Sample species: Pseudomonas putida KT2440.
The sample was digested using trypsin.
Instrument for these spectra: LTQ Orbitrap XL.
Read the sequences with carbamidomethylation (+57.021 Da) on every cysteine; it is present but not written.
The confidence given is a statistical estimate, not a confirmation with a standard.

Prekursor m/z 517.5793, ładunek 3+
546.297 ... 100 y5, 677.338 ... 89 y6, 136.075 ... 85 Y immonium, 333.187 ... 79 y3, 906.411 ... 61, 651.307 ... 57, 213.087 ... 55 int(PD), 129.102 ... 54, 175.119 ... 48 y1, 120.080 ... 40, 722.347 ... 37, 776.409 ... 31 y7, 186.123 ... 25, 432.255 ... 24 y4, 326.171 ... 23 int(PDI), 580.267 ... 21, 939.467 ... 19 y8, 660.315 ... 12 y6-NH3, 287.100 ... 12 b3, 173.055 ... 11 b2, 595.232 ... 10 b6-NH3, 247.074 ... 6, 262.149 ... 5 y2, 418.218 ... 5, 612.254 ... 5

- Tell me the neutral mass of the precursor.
  1549.716 Da. Working: subtract the proton mass 1.00728 from the m/z, then multiply by 3.

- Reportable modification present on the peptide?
  None.

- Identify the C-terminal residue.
  R (arginine).

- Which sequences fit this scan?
  DGNPDIYVMNVASR, probability 98%

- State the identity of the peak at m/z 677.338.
  m/z 677.338, ion y6, the last 6 residues (MNVASR), charge 1+.

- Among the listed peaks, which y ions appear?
  y1, y2, y3, y4, y5, y6, y7 and y8.